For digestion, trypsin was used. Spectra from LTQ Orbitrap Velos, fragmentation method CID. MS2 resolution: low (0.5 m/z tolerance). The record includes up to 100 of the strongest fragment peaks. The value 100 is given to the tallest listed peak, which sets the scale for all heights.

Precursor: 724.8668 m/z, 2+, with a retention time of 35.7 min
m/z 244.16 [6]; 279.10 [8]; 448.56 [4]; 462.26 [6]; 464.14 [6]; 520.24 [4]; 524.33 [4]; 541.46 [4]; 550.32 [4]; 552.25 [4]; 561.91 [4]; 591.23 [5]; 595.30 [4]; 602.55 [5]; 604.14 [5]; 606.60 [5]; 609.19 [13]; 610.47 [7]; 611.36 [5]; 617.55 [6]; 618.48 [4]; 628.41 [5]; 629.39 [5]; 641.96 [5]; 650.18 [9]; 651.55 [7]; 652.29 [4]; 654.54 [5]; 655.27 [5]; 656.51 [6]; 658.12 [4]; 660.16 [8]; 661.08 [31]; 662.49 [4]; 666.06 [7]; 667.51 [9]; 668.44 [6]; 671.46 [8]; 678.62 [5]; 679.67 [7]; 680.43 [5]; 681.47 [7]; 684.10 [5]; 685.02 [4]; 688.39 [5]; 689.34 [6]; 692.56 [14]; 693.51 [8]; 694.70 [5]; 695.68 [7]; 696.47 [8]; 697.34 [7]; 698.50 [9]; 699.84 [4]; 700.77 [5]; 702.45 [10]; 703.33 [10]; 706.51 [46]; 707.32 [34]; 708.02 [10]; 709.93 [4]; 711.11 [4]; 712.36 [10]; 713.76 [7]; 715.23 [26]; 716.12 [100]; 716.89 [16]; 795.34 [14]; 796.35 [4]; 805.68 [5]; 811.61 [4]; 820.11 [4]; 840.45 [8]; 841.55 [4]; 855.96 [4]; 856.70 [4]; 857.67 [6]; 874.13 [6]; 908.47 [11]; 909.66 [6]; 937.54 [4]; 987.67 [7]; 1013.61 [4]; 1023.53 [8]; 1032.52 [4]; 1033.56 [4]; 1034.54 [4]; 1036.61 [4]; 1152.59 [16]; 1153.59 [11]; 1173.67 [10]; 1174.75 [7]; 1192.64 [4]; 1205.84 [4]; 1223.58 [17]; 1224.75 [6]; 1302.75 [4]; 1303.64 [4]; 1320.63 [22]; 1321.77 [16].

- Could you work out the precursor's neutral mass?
  By the relation M = (m/z − 1.00728) × 2, M is 1447.719 Da.

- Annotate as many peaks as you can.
  - y4+, 462.26
- y5+ +F, 609.19
- y7+ +SV, 795.34
- y8+ +I, 908.47
- y9+ +D, 1023.53
- y10+ +E, 1152.59
- y11+ +A, 1223.58
- y12+ +P, 1320.63
- y12++, 661.08
- b8+, 840.45
- b11+ +FGE, 1173.67
- y5-H2O+, 591.23
- b3-H2O+, 279.10
- precursor-H2O++, 716.12
- y7+ M+1, 796.35
- b8+ M+1, 841.55
- y8+ M+1, 909.66
- y10+ M+1, 1153.59
- b11+ M+1, 1174.75
- y11+ M+1, 1224.75
- y12+ M+1, 1321.77

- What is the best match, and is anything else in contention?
  1. KPAEDISVFGEEK (0.99)

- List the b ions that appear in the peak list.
  b8 and b11.